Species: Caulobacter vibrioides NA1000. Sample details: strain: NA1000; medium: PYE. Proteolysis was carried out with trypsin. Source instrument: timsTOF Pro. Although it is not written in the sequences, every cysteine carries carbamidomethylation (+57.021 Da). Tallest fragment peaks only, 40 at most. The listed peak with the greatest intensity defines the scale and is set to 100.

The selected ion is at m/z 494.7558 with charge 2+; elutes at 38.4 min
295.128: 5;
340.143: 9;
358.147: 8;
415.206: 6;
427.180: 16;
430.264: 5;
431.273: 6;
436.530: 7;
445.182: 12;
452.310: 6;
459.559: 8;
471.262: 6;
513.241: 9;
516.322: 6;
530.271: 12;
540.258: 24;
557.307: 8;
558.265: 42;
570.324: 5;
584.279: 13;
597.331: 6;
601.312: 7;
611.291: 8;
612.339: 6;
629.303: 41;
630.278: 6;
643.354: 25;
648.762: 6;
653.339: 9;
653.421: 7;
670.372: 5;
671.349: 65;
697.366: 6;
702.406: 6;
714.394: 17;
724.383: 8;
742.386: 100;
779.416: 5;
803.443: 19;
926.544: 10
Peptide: GHYSLLAID
Estimated confidence: 98%
Next best: none found
Calculated mass: 987.5025 Da | Error: -5.6 ppm | Share of listed intensity explained: 56% | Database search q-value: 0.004 | Measured neutral mass: 987.497 Da | Cleavage: one end was not made by the enzyme | Stretches of unproven order: G1-Y3, I8-D9
Peak labels: 340.143 (b3-H2O), 358.147 (b3), 445.182 (b4), 530.271 (a5), 540.258 (b5-H2O), 558.265 (b5), 643.354 (a6), 653.339 (b6-H2O), 671.349 (b6), 714.394 (a7), 742.386 (b7)